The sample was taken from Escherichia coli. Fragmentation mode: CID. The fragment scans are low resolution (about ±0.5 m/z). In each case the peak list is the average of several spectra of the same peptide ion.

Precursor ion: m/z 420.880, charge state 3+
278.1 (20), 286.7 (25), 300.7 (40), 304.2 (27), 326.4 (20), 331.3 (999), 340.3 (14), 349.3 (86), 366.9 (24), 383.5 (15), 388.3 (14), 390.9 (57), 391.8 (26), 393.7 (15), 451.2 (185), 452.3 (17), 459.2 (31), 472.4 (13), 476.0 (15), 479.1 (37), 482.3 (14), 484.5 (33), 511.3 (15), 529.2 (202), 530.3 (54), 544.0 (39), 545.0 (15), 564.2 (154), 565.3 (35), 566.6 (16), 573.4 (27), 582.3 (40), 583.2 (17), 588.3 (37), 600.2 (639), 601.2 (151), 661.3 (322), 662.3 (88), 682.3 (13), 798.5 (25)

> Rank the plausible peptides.
  KVADDAPLM[Oxidation]ER | almost certain, 99%

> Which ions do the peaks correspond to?
304.2 = y2; 451.2 = y3; 564.2 = y4; 661.3 = y5; 331.3 = y5++; 529.2 = b5; 600.2 = b6; 300.7 = b6++; 349.3 = b7++; 479.1 = b9++; 582.3 = b6-H2O; 452.3 = y3 13C; 530.3 = b5 13C; 565.3 = y4 13C; 601.2 = b6 13C; 662.3 = y5 13C

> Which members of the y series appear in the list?
y2, y3, y4 and y5.